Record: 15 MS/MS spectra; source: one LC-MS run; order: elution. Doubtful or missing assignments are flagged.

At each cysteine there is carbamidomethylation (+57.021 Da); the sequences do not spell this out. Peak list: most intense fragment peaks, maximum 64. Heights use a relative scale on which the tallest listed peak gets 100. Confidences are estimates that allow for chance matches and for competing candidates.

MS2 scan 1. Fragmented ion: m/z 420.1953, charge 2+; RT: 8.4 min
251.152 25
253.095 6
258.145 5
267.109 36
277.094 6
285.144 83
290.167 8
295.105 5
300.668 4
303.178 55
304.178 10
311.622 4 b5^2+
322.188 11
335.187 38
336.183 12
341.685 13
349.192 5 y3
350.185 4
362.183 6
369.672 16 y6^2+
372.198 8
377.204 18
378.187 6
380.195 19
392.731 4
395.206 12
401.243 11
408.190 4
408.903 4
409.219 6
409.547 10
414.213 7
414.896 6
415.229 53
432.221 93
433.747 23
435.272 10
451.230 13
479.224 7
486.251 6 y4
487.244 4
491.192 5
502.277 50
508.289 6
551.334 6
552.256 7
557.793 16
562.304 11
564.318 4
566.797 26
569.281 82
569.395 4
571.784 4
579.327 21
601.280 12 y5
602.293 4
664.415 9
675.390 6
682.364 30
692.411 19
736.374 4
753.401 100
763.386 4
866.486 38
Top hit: THDHMAK 0.75

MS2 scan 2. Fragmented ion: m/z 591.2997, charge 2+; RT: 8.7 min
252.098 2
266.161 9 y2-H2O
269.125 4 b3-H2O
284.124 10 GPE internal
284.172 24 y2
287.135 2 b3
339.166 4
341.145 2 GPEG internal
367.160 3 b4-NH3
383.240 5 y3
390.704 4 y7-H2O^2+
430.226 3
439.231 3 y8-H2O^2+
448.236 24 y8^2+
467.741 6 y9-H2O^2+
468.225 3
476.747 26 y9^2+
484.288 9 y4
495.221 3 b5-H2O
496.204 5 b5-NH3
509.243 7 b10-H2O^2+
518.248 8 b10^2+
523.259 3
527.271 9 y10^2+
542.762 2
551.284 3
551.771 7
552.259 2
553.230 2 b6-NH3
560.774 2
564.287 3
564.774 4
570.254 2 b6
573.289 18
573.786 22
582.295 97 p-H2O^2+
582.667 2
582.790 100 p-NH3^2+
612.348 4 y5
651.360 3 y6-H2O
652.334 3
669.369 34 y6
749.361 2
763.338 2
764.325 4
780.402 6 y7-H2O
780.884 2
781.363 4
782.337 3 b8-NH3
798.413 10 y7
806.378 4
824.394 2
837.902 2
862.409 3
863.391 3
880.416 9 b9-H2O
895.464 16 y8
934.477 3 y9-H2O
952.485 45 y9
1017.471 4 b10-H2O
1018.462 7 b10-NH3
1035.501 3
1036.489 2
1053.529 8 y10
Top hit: QTGPEGQTVHK 0.99
PTMs: none; Mass error: +1.0 ppm; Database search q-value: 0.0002; Protein: Succinate--CoA ligase [ADP-forming] subunit beta (sucC, Q1D6I9); Stretches of unproven order: none

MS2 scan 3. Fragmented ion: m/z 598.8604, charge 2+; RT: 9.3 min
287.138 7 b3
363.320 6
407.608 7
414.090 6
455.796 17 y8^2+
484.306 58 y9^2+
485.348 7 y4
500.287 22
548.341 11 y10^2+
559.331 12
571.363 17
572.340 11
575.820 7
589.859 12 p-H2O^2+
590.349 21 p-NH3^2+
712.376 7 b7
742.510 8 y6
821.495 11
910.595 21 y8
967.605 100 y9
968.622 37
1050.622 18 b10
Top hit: TQGPATRPLKK 0.99
PTMs: none; Mass error: +2.1 ppm; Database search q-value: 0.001; Protein: Iron-sulfur cluster-binding protein, Rieske family (MXAN_7381, Q1CVT5); Stretches of unproven order: P4-A5, T6-R7, P8-K10

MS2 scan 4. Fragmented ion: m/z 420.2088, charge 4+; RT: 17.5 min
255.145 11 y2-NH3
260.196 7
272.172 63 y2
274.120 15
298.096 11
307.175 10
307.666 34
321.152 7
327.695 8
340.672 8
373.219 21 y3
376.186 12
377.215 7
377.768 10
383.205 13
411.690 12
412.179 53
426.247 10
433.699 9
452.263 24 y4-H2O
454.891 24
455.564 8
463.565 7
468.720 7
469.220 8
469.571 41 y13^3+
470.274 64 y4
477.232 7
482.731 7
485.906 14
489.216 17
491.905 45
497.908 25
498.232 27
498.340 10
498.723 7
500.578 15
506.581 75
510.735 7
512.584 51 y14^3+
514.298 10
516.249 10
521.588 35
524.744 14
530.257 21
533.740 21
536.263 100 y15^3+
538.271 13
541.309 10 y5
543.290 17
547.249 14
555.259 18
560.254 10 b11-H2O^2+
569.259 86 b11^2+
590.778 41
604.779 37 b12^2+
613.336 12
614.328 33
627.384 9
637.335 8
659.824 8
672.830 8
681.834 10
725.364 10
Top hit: AAEGEKLGLTEAPTPR and a calcium ion in place of two protons (+37.947 Da), position not fixed by the fragments 0.40

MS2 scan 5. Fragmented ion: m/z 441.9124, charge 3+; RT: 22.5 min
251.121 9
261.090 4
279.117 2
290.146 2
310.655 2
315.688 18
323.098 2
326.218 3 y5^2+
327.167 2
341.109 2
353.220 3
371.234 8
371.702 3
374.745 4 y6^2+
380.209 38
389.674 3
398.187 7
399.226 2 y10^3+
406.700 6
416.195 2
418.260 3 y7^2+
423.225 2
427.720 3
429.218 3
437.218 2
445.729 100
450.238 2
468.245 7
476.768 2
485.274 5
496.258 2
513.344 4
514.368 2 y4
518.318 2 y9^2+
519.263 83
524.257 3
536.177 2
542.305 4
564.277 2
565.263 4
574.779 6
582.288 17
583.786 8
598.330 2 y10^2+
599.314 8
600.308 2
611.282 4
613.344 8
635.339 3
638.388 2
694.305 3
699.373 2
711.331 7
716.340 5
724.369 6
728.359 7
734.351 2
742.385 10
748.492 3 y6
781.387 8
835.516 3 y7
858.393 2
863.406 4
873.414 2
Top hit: GACSLSPHIILR 0.70

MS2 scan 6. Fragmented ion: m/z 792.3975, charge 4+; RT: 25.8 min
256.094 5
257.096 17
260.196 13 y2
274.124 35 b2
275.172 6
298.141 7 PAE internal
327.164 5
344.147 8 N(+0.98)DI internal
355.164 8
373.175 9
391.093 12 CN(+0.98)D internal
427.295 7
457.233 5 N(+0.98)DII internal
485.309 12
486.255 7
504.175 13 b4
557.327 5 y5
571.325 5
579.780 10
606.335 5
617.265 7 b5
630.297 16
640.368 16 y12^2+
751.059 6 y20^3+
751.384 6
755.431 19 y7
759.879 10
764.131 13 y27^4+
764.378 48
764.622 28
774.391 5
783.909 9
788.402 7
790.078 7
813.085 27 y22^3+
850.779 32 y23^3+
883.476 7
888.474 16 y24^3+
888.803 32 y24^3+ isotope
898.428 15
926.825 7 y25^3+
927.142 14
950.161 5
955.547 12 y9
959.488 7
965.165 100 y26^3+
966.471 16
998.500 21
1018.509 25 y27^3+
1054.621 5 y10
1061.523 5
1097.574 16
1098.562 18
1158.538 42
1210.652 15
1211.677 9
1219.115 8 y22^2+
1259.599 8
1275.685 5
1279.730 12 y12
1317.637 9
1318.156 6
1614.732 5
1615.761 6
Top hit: LCN(+0.98)DIIADENEREEGKPQVSLPTPAEIK 0.85
PTMs: deamidation on N3; Mass error: +3.4 ppm; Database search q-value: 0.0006; Protein: ATP-dependent Clp protease ATP-binding subunit ClpX (clpX, Q1D541); Stretches of unproven order: A7-D8, E9-K16, P17-Q18, S20-L21, P22-T23, P24-E26, I27-K28

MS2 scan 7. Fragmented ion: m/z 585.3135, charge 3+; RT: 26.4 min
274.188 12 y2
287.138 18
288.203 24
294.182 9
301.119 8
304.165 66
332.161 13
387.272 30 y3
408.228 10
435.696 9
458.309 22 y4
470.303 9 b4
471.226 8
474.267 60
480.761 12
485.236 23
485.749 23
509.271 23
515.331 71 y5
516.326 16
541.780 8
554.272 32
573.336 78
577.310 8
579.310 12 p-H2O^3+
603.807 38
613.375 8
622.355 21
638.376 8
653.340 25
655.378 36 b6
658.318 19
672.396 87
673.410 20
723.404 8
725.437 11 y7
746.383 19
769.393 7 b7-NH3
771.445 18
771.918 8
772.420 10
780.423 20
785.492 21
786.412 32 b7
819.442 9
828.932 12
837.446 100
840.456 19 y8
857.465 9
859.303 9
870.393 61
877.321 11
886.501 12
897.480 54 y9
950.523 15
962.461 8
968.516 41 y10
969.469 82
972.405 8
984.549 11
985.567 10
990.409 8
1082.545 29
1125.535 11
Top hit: KLLDQGMAGDN(-17.03)IGALVR 0.70

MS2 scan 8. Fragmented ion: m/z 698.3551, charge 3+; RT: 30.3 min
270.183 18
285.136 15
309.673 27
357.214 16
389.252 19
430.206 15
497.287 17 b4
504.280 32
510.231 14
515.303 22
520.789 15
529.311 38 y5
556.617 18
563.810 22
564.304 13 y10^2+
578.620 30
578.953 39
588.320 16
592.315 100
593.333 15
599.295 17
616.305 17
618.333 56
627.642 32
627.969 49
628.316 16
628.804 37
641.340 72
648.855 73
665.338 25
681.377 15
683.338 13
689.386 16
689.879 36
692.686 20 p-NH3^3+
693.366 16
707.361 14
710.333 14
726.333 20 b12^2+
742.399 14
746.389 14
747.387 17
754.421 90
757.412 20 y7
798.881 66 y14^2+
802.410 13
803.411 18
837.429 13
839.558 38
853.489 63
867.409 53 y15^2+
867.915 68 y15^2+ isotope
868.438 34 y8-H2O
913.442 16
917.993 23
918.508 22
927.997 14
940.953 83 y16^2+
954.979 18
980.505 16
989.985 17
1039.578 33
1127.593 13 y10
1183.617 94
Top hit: VLFHGENFLQEDLPVGTR plus a sodium ion in place of a proton (+21.982 Da), site not determined 0.40

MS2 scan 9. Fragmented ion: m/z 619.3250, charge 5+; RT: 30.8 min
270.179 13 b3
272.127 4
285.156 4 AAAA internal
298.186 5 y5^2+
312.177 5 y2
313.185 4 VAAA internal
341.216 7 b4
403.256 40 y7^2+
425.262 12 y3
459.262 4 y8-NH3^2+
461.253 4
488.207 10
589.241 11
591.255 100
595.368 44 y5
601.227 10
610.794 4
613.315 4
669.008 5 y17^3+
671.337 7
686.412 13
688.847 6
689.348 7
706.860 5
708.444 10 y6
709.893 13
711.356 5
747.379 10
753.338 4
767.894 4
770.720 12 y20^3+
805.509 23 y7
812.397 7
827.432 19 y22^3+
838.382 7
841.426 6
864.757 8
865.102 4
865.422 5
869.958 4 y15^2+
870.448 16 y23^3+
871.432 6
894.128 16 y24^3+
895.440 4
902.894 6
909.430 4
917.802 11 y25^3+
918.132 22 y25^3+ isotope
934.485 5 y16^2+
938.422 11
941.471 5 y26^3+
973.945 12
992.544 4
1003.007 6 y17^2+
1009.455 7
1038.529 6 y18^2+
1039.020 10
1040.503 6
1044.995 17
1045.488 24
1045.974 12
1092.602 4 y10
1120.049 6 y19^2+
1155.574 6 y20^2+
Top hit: VVAAAAEGLAYAHEFRDVETGEPLGLIHR selected as M+1 0.99
PTMs: none; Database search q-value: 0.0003; Stretches of unproven order: V1-A3, G8-L9, F15-E19, T20-E22, G25-L26, H28-R29

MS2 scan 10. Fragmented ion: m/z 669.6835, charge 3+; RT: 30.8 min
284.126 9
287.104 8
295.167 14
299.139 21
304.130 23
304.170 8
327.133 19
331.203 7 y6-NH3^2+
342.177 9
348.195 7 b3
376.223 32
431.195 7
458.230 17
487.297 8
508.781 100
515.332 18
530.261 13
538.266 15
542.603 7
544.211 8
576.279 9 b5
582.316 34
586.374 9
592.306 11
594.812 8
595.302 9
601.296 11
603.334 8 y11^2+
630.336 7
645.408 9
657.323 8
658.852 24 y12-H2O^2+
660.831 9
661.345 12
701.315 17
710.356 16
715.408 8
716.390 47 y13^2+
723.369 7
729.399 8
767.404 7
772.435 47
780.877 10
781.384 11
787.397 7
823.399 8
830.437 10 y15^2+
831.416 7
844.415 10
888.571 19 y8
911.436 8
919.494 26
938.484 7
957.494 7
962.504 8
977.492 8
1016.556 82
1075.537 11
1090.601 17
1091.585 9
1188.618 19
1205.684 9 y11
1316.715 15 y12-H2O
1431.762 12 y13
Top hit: YAINNPEGMEPLHALLKP 0.60

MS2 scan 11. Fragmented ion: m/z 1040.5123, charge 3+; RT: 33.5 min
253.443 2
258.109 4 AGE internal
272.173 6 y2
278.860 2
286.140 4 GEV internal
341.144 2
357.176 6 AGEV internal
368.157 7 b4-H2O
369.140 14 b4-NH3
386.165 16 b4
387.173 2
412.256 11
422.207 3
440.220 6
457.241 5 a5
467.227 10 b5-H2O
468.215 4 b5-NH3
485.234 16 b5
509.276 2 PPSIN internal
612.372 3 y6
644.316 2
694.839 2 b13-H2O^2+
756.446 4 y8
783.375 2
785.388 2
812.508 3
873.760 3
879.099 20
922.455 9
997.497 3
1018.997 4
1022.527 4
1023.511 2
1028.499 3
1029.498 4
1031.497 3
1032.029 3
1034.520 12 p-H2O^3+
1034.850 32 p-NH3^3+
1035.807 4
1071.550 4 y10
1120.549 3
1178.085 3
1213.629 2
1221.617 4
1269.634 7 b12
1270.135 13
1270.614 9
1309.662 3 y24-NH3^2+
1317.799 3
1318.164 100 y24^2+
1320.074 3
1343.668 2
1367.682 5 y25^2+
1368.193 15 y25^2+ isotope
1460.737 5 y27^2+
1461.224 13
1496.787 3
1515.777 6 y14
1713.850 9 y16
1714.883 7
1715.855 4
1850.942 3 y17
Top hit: QAGEVPPSINFEHPTPEFAWEGSGLAVPR 0.90
PTMs: none; Mass error: +0.1 ppm; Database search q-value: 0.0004; Protein: Polyketide synthase type I (MXAN_4300, Q1D4E8); Stretches of unproven order: Q1-A2, G3-E4, P6-E12, P14-T15, P16-A19, W20-E21, G22-S23, G24-V27, P28-R29

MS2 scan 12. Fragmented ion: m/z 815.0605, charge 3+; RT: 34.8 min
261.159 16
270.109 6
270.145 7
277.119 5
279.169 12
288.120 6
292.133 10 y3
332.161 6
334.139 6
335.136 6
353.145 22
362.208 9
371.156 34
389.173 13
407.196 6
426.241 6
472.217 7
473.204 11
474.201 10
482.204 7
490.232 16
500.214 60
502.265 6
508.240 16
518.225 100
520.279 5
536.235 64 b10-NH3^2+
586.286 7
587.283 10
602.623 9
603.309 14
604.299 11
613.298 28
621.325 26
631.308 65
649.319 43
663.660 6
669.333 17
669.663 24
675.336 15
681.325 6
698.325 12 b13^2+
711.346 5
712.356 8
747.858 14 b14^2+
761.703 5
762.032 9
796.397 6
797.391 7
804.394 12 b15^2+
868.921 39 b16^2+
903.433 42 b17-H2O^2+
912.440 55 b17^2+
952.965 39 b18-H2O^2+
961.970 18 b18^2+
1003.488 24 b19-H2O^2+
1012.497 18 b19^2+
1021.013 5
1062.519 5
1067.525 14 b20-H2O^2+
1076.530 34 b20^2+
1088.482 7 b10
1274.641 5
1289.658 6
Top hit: VEDGKEESVDVHAVLESVTQMAA 0.90
PTMs: none; Mass error: +0.5 ppm; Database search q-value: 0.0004; Protein: histidine kinase (MXAN_0612, Q1DEP3); Stretches of unproven order: V1-D10, V11-A13, M21-A23

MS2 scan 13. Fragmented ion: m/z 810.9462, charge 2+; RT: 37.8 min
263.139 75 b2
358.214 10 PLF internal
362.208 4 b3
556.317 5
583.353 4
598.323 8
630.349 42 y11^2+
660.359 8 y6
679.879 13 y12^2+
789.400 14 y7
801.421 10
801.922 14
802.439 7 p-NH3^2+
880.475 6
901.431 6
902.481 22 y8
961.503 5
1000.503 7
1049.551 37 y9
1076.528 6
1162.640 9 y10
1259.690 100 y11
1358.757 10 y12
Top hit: VYVPLFIEEGDVLK 0.99
PTMs: none; Mass error: -2.0 ppm; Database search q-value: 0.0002; Protein: Elongation factor P (efp, Q1D0B7); Stretches of unproven order: V1-Y2, E9-K14

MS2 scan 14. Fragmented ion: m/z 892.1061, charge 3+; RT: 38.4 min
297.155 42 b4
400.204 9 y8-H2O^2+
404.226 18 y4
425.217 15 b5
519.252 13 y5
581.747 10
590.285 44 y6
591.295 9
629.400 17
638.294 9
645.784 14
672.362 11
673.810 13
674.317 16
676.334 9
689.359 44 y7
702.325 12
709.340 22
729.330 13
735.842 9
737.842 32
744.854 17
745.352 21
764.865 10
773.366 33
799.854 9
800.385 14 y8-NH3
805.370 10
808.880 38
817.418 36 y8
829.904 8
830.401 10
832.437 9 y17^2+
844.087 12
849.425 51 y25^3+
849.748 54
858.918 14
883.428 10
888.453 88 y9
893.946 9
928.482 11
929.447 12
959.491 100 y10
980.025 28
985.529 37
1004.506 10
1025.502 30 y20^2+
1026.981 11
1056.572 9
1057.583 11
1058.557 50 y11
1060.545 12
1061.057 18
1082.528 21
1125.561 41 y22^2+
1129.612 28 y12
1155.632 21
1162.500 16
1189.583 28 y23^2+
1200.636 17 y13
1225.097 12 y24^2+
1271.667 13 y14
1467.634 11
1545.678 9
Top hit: GAPAQSLEQEQELAAAVAAQVADSAAR + a sodium ion in place of a proton (+21.982 Da) (site open) 0.90
Protein: Acyltransferase (MXAN_4028, Q1D566)

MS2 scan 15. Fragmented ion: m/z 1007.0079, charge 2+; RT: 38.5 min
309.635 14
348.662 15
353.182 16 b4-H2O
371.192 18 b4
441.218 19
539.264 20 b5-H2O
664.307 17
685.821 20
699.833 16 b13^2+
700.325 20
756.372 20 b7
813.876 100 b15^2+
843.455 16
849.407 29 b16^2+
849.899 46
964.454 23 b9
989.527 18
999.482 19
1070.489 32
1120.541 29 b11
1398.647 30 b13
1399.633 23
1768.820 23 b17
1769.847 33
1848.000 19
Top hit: EGLAWAQAHGVDYLDAAIL 0.90
PTMs: none; Mass error: +0.4 ppm; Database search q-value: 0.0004; Protein: NADP oxidoreductase, coenzyme F420-dependent (MXAN_2154, Q1DAE6); Stretches of unproven order: E1-A4, W5-Q7, A8-H9, G10-V11, D12-Y13, L14-D15

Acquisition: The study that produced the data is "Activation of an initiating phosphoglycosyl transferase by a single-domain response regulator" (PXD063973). Organism: Myxococcus xanthus DK 1622. Recorded for this sample: strain: DK1622 background; material: cells. For digestion, trypsin was used. Spectra from Orbitrap Exploris 480, fragmentation method HCD.